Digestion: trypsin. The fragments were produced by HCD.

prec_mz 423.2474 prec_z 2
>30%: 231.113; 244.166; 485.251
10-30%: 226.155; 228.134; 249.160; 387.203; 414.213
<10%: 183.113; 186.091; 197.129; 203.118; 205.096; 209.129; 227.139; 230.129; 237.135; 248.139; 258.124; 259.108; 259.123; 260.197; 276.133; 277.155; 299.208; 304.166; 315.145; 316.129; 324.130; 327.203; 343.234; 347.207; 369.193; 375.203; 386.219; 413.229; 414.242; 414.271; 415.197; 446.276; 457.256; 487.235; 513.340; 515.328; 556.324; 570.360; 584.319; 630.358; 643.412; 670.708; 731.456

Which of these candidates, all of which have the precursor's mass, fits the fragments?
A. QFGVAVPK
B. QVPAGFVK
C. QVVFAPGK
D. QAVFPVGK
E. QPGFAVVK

Answer: A

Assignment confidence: 0.99
Annotated peaks: y2 (244.17) | y3 (343.23) | y4 (414.27) | y5 (513.34) | y6 (570.36) | b2 (276.13) | y2-H2O (226.16) | y2-NH3 (227.14) | b2-H2O (258.12) | b2-NH3 (259.11) | b3-H2O (315.15) | b3-NH3 (316.13) | b4-H2O (414.21) | b4-NH3 (415.20) | b5-H2O (485.25) | b6-H2O (584.32) | a2 (248.14) | p-H2O^2 (414.24) | internal VP (197.13) | internal FG (205.10) | internal GVA (228.13) | internal FGV (304.17) | internal GVAV (327.20) | internal FGVA (375.20)